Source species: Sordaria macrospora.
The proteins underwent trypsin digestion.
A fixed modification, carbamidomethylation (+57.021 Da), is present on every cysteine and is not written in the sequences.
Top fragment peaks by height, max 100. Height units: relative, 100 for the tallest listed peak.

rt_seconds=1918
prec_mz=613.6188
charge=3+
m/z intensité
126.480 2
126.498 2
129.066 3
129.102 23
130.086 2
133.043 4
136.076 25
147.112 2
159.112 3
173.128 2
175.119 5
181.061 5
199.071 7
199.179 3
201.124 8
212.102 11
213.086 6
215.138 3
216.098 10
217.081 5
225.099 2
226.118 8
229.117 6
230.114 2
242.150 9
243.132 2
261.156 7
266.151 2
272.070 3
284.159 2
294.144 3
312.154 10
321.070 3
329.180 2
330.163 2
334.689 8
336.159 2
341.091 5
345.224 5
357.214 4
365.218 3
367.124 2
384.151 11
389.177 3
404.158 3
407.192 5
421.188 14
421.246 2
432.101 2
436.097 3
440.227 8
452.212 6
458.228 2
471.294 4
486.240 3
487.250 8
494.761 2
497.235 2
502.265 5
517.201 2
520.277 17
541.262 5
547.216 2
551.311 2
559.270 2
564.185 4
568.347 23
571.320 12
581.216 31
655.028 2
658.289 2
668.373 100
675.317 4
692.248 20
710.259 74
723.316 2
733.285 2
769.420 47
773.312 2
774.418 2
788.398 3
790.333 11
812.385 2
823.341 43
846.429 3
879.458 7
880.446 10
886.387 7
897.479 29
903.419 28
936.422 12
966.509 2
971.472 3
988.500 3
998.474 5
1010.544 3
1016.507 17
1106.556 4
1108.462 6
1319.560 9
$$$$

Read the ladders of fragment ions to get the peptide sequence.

At charge 3+, a precursor m/z of 613.6188 gives a neutral mass of 1837.835 Da.

y ladder as read from the C-terminus, with water plus a proton (19.018) as the base:
y1 147.112: +128.094 = K
y2 261.156: +114.044 = N
y3 421.188: +160.032 = C(+57.02)
y4 581.216: +160.028 = C(+57.02)
y5 710.259: +129.043 = E
y6 823.341: +113.082 = L/I
y7 936.422: +113.081 = L/I
y9 1108.462: +172.040 = a gap that may be D + G (this step gives no order)
y11 1319.560: +211.098 = a gap that may be N + P (this step gives no order)
Remainder from the last y ion to MH+: 519.28 = an unassigned stretch

b series, N-terminal residue first, counted from a proton (1.007):
b2 229.117: +228.110 = a gap that may be D + L/I, or E + V, or M + P (this step gives no order)
b3 357.214: +128.097 = K
b4 520.277: +163.063 = Y
b? 788.398: +268.121 = an unassigned stretch
b? 903.419: +115.021 = D
b? 1016.507: +113.088 = L/I

Between the cleavages of b 788.398 and y 1108.462, by the precursor mass: 57.01 = G

Result: <228.110>KY<211.098>GDLLECCNK, incomplete where a mass is shown. Mass does not tell L from I, so L stands for either.

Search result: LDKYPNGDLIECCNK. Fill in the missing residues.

LD accounts for the 228.110 gap (calc. 228.111).
PN accounts for the 211.098 gap (calc. 211.096).
Calculated mass 1837.834 Da; observed 1837.835 Da.

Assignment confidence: 99%
Explained peaks: 129.102 y_1-H2O+; 130.086 y_1-NH3+; 133.043 imm C(cam); 136.076 imm Y; 147.112 y_1+; 201.124 a_2+; 212.102 int(PN); 215.138 int(IE-CO); 229.117 b_2+; 243.132 int(IE); 261.156 y_2+; 321.070 int(CC); 357.214 b_3+; 384.151 int(PNGD); 404.158 y_3-NH3+; 407.192 int(DKY); 421.188 y_3+; 452.212 b_8++; 497.235 int(PNGDL); 502.265 b_4-H2O+; 520.277 b_4+; 564.185 y_4-NH3+; 581.216 y_4+; 692.248 y_5-H2O+; 710.259 y_5+; 788.398 b_7+; 823.341 y_6+; 886.387 b_8-NH3+; 903.419 b_8+; 936.422 y_7+; 1016.507 b_9+; 1108.462 y_9+; 1319.560 y_11+
Apparently also in the isolation window: ESIQTPPEGLR (2+, m/z 613.82): 175.119 y_1+; 217.081 b_2+; 330.163 b_3+; 345.224 y_3+; 559.270 b_5+; 571.320 y_5+; 668.373 y_6+; 769.420 y_7+; 897.479 y_8+